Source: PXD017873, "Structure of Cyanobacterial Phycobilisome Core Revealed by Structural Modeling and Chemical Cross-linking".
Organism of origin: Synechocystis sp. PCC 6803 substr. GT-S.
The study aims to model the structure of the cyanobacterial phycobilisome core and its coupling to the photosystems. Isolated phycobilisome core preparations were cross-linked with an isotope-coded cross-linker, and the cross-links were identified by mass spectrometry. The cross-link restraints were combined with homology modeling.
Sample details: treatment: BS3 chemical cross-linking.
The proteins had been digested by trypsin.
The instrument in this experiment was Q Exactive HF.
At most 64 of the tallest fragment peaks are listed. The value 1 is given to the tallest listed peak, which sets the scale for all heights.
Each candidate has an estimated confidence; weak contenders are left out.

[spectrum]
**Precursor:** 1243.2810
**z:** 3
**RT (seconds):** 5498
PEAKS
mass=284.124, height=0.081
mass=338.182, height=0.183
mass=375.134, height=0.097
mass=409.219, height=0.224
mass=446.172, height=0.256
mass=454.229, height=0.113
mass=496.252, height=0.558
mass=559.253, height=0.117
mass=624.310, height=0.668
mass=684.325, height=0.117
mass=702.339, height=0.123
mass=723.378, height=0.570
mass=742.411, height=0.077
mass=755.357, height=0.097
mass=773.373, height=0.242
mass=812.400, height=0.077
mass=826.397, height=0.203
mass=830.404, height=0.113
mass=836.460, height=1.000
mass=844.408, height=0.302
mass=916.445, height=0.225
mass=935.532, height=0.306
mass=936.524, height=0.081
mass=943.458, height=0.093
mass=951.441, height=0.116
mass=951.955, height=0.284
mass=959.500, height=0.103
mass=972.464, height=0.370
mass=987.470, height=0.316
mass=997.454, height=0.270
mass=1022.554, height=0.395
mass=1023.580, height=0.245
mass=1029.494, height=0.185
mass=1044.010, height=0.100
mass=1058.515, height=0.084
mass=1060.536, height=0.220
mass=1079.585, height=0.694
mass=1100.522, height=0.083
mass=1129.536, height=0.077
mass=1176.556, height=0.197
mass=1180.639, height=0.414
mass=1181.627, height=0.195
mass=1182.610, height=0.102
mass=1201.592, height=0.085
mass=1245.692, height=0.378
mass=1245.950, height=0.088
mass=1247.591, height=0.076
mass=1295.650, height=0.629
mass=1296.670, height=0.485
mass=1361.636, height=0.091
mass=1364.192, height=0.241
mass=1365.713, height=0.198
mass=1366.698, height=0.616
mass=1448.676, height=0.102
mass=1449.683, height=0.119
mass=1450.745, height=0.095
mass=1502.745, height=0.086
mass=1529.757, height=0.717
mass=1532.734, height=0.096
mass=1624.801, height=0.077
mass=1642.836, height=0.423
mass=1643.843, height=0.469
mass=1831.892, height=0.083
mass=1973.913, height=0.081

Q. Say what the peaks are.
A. 338.182: y2 | 409.219: y3 | 496.252: y4 | 624.310: y5 | 723.378: y6 | 836.460: y7 | 935.532: y8 | 1022.554: y9 | 1079.585: y10 | 1180.639: y11 | 1295.650: y12 | 1366.698: y13 | 1529.757: y14 | 1642.836: y15 | 702.339: b7 | 773.373: b8 | 844.408: b9 | 972.464: b10 | 1029.494: b11 | 1176.556: b12 | 1247.591: b13 | 1361.636: b14 | 1448.676: b15 | 454.229: b5-H2O | 684.325: b7-H2O | 755.357: b8-H2O | 826.397: b9-H2O | 284.124: int PDA | 1449.683: b15 isotope | 1643.843: y15 isotope

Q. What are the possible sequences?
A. AATLDTEAAQGFANSPDAVAAILYADTGSVLVQSAYR, probability 99%

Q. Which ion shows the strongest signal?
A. The ion at m/z 836.460 is y7, corresponding to the last 7 residues (LVQSAYR), charge 1+.

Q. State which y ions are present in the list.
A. y2, y3, y4, y5, y6, y7, y8, y9, y10, y11, y12, y13, y14 and y15.